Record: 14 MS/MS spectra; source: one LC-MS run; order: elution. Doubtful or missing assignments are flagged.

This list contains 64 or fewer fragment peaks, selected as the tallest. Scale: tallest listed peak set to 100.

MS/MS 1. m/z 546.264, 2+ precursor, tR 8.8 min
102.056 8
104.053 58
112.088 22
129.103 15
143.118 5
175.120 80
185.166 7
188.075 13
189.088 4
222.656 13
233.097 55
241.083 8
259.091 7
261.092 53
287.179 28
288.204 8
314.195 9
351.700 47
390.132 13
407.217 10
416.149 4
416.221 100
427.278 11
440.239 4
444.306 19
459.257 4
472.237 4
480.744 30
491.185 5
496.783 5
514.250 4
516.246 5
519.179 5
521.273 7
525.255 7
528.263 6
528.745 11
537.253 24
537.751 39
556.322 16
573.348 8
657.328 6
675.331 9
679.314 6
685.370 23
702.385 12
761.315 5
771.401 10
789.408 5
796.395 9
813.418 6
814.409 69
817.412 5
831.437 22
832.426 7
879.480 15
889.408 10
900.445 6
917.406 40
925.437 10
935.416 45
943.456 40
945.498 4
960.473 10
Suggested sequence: MEEEELRR - 98%
Matched intensity: 74%
Bond coverage: 6 of 7
Identified fragments: Imm-E at 102.056 | Imm-M at 104.053 | Imm-R-NH3 at 112.088 | y1 at 175.120 | a2 at 233.097 | b2 at 261.092 | y4^2 at 287.179 | y2-NH3 at 314.195 | y5^2 at 351.700 | b3 at 390.132 | y6-H2O^2 at 407.217 | y6^2 at 416.221 | y3-NH3 at 427.278 | y3 at 444.306 | y7^2 at 480.744 | a4 at 491.185 | b4 at 519.179 | precursor-H2O^2 at 537.253 | precursor-NH3^2 at 537.751 | y4-NH3 at 556.322 | y4 at 573.348 | y5-NH3 at 685.370 | y6-H2O at 813.418 | y6-NH3 at 814.409 | y6 at 831.437 | a7 at 889.408 | b7 at 917.406 | y7-NH3 at 943.456 | y7 at 960.473

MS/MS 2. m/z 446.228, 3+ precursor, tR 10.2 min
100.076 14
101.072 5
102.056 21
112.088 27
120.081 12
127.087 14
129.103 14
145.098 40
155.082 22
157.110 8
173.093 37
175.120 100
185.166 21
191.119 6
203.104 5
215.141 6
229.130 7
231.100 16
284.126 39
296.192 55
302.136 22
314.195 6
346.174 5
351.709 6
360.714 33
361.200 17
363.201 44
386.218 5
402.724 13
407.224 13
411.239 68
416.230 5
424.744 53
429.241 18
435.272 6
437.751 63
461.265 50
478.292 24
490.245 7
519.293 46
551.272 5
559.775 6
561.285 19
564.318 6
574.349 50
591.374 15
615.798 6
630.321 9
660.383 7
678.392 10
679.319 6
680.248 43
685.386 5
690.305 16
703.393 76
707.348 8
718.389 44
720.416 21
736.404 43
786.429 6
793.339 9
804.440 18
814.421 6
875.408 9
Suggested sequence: AFRADEQGVSTR - 90%
Matched intensity: 22%
Bond coverage: 5 of 11
Identified fragments: Imm-Q at 101.072 | Imm-E at 102.056 | Imm-R-NH3 at 112.088 | Imm-F at 120.081 | y1-H2O at 157.110 | y1 at 175.120 | a2 at 191.119 | y3-NH3 at 346.174 | y3 at 363.201 | y5 at 519.293 | y10-NH3^2 at 551.272 | b5 at 561.285 | y6-NH3 at 630.321 | b8 at 875.408
Probably co-isolated: ATEIFRR (2+, m/z 446.76): b2 at 173.093 | b3 at 302.136 | y3 at 478.292 | y4 at 591.374 | b6 at 718.389 | y5 at 720.416

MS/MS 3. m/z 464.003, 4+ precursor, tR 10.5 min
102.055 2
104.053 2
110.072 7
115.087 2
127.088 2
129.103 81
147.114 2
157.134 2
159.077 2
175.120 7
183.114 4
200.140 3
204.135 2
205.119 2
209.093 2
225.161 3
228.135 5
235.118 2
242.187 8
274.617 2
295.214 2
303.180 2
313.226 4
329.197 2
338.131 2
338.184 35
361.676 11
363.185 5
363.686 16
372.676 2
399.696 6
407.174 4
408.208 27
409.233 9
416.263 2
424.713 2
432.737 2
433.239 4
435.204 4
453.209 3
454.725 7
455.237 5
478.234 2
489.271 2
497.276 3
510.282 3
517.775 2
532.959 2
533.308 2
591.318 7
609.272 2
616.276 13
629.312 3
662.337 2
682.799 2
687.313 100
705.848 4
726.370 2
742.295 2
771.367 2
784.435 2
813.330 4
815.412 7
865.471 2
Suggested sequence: no confident match
Some peaks fit a peptide that may have been co-isolated: LKAYDYR (2+, m/z 464.75): y1 at 175.120 | b2 at 242.187 | b3 at 313.226 | y2 at 338.184 | y3 at 453.209 | b5 at 591.318 | y4 at 616.276 | y5 at 687.313

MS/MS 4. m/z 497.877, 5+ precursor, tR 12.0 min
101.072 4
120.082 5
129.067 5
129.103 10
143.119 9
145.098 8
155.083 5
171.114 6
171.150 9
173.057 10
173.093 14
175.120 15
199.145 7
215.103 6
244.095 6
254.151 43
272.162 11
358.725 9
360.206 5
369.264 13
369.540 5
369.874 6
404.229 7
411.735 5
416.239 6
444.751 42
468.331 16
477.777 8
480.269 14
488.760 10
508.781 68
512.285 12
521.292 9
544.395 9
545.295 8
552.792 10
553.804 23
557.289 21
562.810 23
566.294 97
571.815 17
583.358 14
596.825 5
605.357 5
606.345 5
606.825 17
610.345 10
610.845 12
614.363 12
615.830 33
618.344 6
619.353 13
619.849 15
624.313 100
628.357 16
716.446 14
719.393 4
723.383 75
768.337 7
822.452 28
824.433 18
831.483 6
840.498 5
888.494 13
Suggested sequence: none found

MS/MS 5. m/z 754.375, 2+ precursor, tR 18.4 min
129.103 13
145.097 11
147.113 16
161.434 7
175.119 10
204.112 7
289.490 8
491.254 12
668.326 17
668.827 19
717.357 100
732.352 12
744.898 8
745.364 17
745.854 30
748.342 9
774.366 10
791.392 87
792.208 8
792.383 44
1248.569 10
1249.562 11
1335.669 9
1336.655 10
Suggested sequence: RVAAMFDPETNTR - 85%
Matched intensity: 55%
Bond coverage: 3 of 12
Identified fragments: y1 at 175.119 | y4 at 491.254 | y6 at 717.357 | precursor-H2O^2 at 745.364 | precursor-NH3^2 at 745.854 | b7-NH3 at 774.366 | b7 at 791.392

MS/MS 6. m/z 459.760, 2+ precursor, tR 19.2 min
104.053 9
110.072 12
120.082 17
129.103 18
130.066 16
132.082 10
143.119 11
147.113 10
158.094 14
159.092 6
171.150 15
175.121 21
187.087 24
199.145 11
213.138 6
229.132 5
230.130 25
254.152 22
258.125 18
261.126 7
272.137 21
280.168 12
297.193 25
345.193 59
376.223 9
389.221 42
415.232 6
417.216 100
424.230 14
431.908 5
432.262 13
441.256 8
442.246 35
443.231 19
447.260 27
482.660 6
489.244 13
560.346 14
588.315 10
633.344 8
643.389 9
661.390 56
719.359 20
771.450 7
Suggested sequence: AWTIAAGTK - 98%
Matched intensity: 25%
Bond coverage: 5 of 8
Identified fragments: y1-H2O at 129.103 | y1 at 147.113 | Imm-W at 159.092 | a2 at 230.130 | b2 at 258.125 | y4 at 376.223 | y8-H2O^2 at 415.232 | y5 at 447.260 | y6 at 560.346 | y7-H2O at 643.389 | y7 at 661.390

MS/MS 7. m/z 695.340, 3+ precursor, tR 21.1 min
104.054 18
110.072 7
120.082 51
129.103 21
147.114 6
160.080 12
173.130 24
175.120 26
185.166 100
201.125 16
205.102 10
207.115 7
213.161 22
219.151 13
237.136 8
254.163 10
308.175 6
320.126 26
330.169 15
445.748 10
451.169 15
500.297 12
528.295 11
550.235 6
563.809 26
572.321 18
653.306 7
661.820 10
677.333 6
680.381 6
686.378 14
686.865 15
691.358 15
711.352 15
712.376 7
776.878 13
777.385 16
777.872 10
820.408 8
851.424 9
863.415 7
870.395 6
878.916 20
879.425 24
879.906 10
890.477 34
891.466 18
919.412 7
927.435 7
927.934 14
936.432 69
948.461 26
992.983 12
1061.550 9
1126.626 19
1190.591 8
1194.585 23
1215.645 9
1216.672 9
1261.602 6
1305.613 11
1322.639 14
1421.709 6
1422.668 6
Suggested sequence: unknown

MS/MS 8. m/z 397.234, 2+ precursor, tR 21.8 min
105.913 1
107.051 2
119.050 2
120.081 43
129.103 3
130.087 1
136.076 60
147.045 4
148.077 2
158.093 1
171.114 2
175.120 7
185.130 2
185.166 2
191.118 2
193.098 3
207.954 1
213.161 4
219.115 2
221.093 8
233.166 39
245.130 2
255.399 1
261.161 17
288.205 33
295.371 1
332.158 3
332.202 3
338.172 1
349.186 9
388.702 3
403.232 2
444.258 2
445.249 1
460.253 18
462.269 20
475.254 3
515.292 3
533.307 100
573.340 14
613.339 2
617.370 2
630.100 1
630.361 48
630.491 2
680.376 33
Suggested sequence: LFALSSR - 90%
Matched intensity: 55%
Bond coverage: 5 of 6
Identified fragments: Imm-F at 120.081 | y1-NH3 at 158.093 | y1 at 175.120 | int. AL at 185.130 | int. FA-CO at 191.118 | int. FA at 219.115 | a2 at 233.166 | b2 at 261.161 | y3-NH3 at 332.158 | b3 at 332.202 | y3 at 349.186 | y4-H2O at 444.258 | y4 at 462.269 | y5-H2O at 515.292 | y5 at 533.307 | y6 at 680.376

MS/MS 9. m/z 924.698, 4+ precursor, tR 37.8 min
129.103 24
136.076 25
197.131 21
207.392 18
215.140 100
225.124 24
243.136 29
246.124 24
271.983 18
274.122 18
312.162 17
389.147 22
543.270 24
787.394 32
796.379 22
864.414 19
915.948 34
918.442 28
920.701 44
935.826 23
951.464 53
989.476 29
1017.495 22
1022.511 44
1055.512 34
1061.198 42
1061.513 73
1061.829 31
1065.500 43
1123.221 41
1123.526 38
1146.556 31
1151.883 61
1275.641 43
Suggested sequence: EISWDTLTDEASGRVEKNTSSNPIFMMIHSGSR - 60%
Identified fragments: a2 at 215.140 | b2-H2O at 225.124 | b2 at 243.136 | b3-H2O at 312.162 | int. SWD at 389.147 | y5 at 543.270 | y7 at 787.394 | y8 at 918.442 | y28^3 at 1022.511 | y9 at 1065.500 | y31^3 at 1151.883 | y11 at 1275.641

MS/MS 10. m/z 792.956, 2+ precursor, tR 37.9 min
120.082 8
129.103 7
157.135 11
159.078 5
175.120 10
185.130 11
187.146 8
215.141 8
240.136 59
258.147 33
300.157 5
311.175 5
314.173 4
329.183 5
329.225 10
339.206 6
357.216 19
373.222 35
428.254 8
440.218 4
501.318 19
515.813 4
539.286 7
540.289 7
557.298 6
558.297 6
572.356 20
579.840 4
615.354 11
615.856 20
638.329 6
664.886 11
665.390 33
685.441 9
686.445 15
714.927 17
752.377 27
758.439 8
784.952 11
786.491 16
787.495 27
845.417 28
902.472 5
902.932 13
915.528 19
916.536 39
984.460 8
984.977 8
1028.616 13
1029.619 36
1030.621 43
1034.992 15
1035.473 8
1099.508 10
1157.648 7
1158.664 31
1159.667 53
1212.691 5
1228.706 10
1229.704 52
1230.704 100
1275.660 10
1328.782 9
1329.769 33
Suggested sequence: not identified

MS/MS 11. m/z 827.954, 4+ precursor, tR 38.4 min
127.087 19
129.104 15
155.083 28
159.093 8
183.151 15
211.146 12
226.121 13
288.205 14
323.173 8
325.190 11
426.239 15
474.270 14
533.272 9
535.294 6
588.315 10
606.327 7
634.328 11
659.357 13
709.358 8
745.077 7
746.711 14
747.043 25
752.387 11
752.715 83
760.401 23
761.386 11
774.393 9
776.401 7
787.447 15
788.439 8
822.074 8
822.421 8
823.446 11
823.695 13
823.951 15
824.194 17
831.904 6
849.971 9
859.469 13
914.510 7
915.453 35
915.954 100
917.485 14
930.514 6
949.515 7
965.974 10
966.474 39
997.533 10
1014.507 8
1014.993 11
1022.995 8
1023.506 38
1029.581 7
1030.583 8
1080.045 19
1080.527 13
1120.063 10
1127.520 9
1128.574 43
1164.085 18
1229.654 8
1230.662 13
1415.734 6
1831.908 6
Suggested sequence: no peptide assigned

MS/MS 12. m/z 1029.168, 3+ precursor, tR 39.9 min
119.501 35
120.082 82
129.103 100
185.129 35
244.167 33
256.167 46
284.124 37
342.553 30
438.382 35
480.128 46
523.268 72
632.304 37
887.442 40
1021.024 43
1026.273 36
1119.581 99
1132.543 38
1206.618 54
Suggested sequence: AIAAGGDTVMMGGLFAGTEESPGETVLYQGR - 60%
Identified fragments: Imm-F at 120.082 | b2 at 185.129 | b3 at 256.167 | int. PGE at 284.124 | y4 at 523.268 | b10 at 887.442 | y10 at 1119.581 | y11 at 1206.618

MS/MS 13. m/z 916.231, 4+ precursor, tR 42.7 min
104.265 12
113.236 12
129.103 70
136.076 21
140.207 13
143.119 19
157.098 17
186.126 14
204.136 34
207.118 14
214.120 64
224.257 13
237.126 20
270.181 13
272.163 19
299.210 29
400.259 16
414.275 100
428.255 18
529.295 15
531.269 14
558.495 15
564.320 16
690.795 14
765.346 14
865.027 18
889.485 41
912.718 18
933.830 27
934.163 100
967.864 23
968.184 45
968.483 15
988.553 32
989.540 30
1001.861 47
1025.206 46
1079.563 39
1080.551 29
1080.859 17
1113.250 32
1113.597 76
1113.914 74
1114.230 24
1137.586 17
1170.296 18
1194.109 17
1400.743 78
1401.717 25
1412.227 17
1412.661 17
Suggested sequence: unknown

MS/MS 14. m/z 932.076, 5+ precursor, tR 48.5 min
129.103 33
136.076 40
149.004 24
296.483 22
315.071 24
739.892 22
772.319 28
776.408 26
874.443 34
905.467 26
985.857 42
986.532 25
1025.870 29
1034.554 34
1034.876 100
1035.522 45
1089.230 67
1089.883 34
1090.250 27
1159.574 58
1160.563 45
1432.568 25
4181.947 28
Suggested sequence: unidentified

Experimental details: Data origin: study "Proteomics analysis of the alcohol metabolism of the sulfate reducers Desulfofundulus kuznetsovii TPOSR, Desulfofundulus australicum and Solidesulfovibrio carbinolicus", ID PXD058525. Experimental condition: material: cells; genotype: wild type; treatment: electron donor: ethanol; dose: 20 mM; medium: sulfate basal medium with cobalt and vitamin B12; time: mid-exponential phase. The proteins were cleaved with trypsin. The mass spectrometer used was Orbitrap Exploris 480, with HCD as the fragmentation method.